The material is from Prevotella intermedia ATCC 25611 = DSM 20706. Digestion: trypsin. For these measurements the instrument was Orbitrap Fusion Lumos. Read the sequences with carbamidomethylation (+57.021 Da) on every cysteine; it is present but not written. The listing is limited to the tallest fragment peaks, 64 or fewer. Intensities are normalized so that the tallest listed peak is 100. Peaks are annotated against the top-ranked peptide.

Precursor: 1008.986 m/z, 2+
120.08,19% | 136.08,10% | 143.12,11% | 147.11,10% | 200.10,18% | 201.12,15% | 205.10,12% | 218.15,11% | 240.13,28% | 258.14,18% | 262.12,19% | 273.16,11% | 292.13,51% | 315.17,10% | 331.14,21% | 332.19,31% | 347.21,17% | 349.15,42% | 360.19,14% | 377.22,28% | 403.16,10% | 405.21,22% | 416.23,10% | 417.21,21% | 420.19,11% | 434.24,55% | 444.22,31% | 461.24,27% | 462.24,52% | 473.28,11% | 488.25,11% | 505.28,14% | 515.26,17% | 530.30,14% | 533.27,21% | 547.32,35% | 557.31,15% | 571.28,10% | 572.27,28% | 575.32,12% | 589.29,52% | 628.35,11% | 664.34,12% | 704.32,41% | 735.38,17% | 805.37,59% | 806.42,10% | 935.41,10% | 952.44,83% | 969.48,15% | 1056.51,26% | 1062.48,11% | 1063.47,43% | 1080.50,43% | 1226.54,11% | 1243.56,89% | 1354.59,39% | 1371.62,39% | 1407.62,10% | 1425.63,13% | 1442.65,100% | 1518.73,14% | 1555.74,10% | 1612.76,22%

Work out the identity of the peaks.
120.08 imm F; 136.08 imm Y; 147.11 y1; 200.10 int. AQ; 201.12 b2; 205.10 int. GF; 218.15 y2; 240.13 b3-H2O; 258.14 b3; 262.12 int. GFG; 292.13 int. QY; 315.17 y3-NH3; 332.19 y3; 349.15 int. SGFG; 377.22 a4; 405.21 b4; 420.19 int. QYQ; 434.24 a5; 444.22 b5-H2O; 461.24 y4; 462.24 b5; 547.32 a6; 557.31 b6-H2O; 571.28 y5-H2O; 572.27 y5-NH3; 575.32 b6; 589.29 y5; 628.35 b7-H2O; 704.32 y6; 805.37 y7; 935.41 y8-NH3; 952.44 y8; 1062.48 y9-H2O; 1063.47 y9-NH3; 1080.50 y9; 1226.54 y10-NH3; 1243.56 y10; 1354.59 y11-NH3; 1371.62 y11; 1425.63 y12-NH3; 1442.65 y12; 1555.74 y13; 1612.76 y14

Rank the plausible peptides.
#1 LSGFGIAQYQFTDQENAK | very strong

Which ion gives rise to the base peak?
Peak m/z 1442.65 -> y12: the last 12 residues (AQYQFTDQENAK), charge 1+.

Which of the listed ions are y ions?
y1, y2, y3, y4, y5, y6, y7, y8, y9, y10, y11, y12, y13 and y14.